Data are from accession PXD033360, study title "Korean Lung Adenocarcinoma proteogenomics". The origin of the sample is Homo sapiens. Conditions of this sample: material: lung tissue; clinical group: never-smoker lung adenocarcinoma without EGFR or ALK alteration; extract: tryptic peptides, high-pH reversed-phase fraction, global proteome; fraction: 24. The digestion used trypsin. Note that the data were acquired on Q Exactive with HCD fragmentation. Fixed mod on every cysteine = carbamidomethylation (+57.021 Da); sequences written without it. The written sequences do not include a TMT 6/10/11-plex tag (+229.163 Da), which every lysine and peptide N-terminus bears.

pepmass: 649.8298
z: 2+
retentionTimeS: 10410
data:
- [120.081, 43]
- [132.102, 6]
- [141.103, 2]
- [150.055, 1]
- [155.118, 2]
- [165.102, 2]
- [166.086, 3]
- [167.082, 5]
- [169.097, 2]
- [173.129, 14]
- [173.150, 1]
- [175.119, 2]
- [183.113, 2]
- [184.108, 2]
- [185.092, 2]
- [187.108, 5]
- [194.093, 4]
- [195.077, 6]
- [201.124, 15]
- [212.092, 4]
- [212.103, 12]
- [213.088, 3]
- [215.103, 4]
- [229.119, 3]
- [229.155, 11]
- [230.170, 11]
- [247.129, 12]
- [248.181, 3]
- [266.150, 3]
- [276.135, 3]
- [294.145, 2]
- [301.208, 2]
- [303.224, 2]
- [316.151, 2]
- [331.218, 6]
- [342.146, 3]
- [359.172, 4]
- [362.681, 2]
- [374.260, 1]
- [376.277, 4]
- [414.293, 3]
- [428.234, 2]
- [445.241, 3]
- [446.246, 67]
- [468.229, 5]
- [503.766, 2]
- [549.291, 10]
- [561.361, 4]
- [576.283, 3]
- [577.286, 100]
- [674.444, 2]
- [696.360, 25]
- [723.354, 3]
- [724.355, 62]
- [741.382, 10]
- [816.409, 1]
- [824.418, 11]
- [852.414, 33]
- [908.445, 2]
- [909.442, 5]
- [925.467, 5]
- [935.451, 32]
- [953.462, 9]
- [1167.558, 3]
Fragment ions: {"120.081": "F immonium", "132.102": "y1", "173.129": "internal TV-CO", "183.113": "internal TV-H2O", "187.108": "internal VD-CO", "201.124": "internal TV", "215.103": "internal VD", "229.119": "y2-H2O", "230.170": "whole tag", "247.129": "y2", "276.135": "internal FQ", "303.224": "a1", "316.151": "internal TVD", "331.218": "b1", "428.234": "b2-H2O", "446.246": "b2", "549.291": "a3", "577.286": "b3", "696.360": "a4", "724.355": "b4", "824.418": "a5", "852.414": "b5", "925.467": "a6", "935.451": "b6-H2O", "953.462": "b6", "1167.558": "b8"}
Candidates:
1) TDMFQTVDL (prob. 99%)
PTMs: only the fixed ones | Intensity explained: 79% | Cleavages seen: 8 of 8 | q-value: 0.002 | Protein match: Transgelin (TAGLN, Q01995) | Observed mass: 1297.645 Da | Termini: one end was not made by the enzyme | Stretches of unproven order: none